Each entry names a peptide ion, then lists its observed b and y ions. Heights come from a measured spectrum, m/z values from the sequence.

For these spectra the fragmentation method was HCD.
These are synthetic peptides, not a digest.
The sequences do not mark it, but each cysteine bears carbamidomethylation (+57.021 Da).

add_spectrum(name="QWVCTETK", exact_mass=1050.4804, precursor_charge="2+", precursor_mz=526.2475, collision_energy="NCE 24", MZ=[147.11, 248.16, 315.15, 319.64, 369.18, 377.20, 414.21, 462.22, 478.25, 574.24, 638.28, 737.35, 804.33, 905.38, 923.43], I=[8, 23, 9, 4, 33, 7, 7, 3, 32, 1, 100, 65, 1, 2, 6], label=["y1+", "y2+", "b2+", "y5++", "y6++", "y3+", "b3+", "y7++", "y4+", "b4+", "y5+", "y6+", "b6+", "b7+", "y7+"])

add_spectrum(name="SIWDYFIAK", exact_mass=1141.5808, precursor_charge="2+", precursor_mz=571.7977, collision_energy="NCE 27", MZ=[147.11, 201.12, 218.15, 331.23, 387.20, 471.74, 478.30, 502.23, 528.28, 641.37, 665.29, 756.39, 812.36, 925.45, 942.47, 1055.56], I=[2, 26, 5, 3, 2, 18, 4, 1, 1, 12, 1, 22, 1, 1, 100, 1], label=["y1+", "b2+", "y2+", "y3+", "b3+", "y7++", "y4+", "b4+", "y8++", "y5+", "b5+", "y6+", "b6+", "b7+", "y7+", "y8+"])

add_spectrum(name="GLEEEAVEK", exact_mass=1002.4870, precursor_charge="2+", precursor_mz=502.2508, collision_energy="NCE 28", MZ=[147.11, 171.11, 276.16, 300.16, 375.22, 417.20, 429.20, 446.26, 473.74, 558.24, 575.30, 704.35, 833.39], I=[19, 46, 18, 9, 11, 8, 4, 13, 6, 4, 18, 48, 100], label=["y1+", "b2+", "y2+", "b3+", "y3+", "y7++", "b4+", "y4+", "y8++", "b5+", "y5+", "y6+", "y7+"])

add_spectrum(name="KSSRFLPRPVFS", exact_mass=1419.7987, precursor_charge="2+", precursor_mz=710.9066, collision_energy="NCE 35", MZ=[106.05, 216.13, 253.12, 360.21, 408.74, 449.24, 459.27, 486.79, 535.32, 559.83, 584.85, 603.34, 605.34, 606.34, 646.86, 658.39, 702.39, 719.42, 815.48, 816.47, 962.55, 972.57], I=[2, 3, 12, 4, 1, 8, 10, 21, 1, 3, 7, 7, 1, 3, 4, 15, 100, 11, 11, 4, 17, 2], label=["y1+", "b2+", "y2+", "b6++", "b7++", "y4+", "b4+", "b8++", "b9++", "y9++", "b10++", "y10++", "y5+", "b5+", "y11++", "b11++", "y6+", "b6+", "y7+", "b7+", "y8+", "b8+"])

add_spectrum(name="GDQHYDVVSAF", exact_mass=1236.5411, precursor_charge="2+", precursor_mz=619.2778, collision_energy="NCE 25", MZ=[166.09, 237.12, 324.16, 408.17, 423.22, 438.17, 457.70, 501.22, 522.29, 536.74, 601.24, 716.26, 815.33, 914.40, 1001.43, 1072.47], I=[100, 48, 22, 4, 4, 4, 6, 13, 1, 7, 8, 12, 45, 62, 30, 23], label=["y1+", "y2+", "y3+", "b7++", "y4+", "b4+", "b8++", "b9++", "y5+", "b10++", "b5+", "b6+", "b7+", "b8+", "b9+", "b10+"])

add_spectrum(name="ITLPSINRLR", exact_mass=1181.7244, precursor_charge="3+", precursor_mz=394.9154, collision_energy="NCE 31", MZ=[175.12, 215.14, 279.68, 288.20, 336.22, 379.74, 428.26, 444.30, 484.80, 535.33, 558.35, 671.43, 758.46, 855.52, 895.54], I=[10, 10, 1, 2, 1, 6, 100, 1, 43, 47, 2, 2, 5, 12, 1], label=["y1+", "b2+", "y4++", "y2+", "y5++", "y6++", "y7++", "y3+", "y8++", "y9++", "y4+", "y5+", "y6+", "y7+", "b8+"])

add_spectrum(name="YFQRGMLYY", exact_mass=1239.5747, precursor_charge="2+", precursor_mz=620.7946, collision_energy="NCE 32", MZ=[182.08, 311.14, 345.14, 392.18, 595.30, 652.32, 783.36, 802.39, 896.44, 930.45, 1059.51, 1077.52], I=[42, 3, 27, 3, 7, 5, 43, 4, 100, 23, 31, 13], label=["y1+", "b2+", "y2+", "b6++", "b4+", "b5+", "b6+", "y6+", "b7+", "y7+", "b8+", "y8+"])